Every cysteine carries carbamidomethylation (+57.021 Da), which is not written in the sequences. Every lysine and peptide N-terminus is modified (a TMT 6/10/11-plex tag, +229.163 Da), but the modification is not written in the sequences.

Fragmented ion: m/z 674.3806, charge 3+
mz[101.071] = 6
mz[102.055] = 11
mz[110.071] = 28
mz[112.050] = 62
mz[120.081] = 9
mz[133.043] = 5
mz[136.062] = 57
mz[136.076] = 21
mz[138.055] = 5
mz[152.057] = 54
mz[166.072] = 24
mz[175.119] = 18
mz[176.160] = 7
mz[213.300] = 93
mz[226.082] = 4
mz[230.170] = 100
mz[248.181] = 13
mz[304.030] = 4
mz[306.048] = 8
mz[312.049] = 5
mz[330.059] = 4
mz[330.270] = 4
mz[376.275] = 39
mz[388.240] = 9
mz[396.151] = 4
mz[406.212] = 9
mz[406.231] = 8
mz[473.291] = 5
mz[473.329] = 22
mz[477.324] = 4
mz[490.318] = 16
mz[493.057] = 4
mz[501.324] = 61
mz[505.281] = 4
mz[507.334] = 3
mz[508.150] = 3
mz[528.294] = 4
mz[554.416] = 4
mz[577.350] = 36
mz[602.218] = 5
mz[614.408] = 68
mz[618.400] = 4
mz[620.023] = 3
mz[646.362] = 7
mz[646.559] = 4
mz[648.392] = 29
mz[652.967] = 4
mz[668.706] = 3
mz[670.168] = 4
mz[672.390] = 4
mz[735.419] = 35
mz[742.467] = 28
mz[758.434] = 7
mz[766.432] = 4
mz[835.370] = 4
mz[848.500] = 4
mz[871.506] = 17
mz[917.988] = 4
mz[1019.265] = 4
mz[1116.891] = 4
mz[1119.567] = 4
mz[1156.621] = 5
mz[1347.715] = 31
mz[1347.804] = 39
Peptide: SAILQENSTLSASNK - 0.99
PTMs: only the fixed ones
Monoisotopic mass: 2020.1206 Da
Error: -0.3 ppm
Bonds covered: 11 of 14
Protein match: Ubiquitin carboxyl-terminal hydrolase 3 (USP3, Q9Y6I4)
Location: 286-300
Protein's organism: Homo sapiens
Observed mass: 2020.120 Da
Assigned peaks:
mz[101.071] = 6 "immonium Q"
mz[102.055] = 11 "immonium E"
mz[110.071] = 28 "?"
mz[112.050] = 62 "?"
mz[120.081] = 9 "?"
mz[133.043] = 5 "?"
mz[136.062] = 57 "?"
mz[136.076] = 21 "?"
mz[138.055] = 5 "?"
mz[152.057] = 54 "?"
mz[166.072] = 24 "?"
mz[175.119] = 18 "?"
mz[176.160] = 7 "?"
mz[213.300] = 93 "?"
mz[226.082] = 4 "?"
mz[230.170] = 100 "cleaved tag"
mz[248.181] = 13 "?"
mz[304.030] = 4 "?"
mz[306.048] = 8 "?"
mz[312.049] = 5 "?"
mz[330.059] = 4 "?"
mz[330.270] = 4 "?"
mz[376.275] = 39 "y1"
mz[388.240] = 9 "b2"
mz[396.151] = 4 "?"
mz[406.212] = 9 "?"
mz[406.231] = 8 "?"
mz[473.291] = 5 "y2-NH3"
mz[473.329] = 22 "a3"
mz[477.324] = 4 "?"
mz[490.318] = 16 "y2"
mz[493.057] = 4 "?"
mz[501.324] = 61 "b3"
mz[505.281] = 4 "?"
mz[507.334] = 3 "?"
mz[508.150] = 3 "?"
mz[528.294] = 4 "?"
mz[554.416] = 4 "?"
mz[577.350] = 36 "y3"
mz[602.218] = 5 "?"
mz[614.408] = 68 "b4"
mz[618.400] = 4 "?"
mz[620.023] = 3 "?"
mz[646.362] = 7 "?"
mz[646.559] = 4 "?"
mz[648.392] = 29 "y4"
mz[652.967] = 4 "?"
mz[668.706] = 3 "parent-NH3+++"
mz[670.168] = 4 "?"
mz[672.390] = 4 "?"
mz[735.419] = 35 "y5"
mz[742.467] = 28 "b5"
mz[758.434] = 7 "?"
mz[766.432] = 4 "?"
mz[835.370] = 4 "?"
mz[848.500] = 4 "y6"
mz[871.506] = 17 "b6"
mz[917.988] = 4 "?"
mz[1019.265] = 4 "?"
mz[1116.891] = 4 "?"
mz[1119.567] = 4 "?"
mz[1156.621] = 5 "?"
mz[1347.715] = 31 "?"
mz[1347.804] = 39 "?"

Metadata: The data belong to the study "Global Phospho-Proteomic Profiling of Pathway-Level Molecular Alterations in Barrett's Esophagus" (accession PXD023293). Organism: Homo sapiens. Experimental condition: material: esophageal biopsy; multiplexed: Barrett's esophagus, paired adjacent normal and non-Barrett's control biopsies. The digesting enzyme was trypsin. The peptides were measured on Q Exactive HF-X. The peak lists were processed by MaxQuant, which moves fragments of known charge to their 1+ m/z.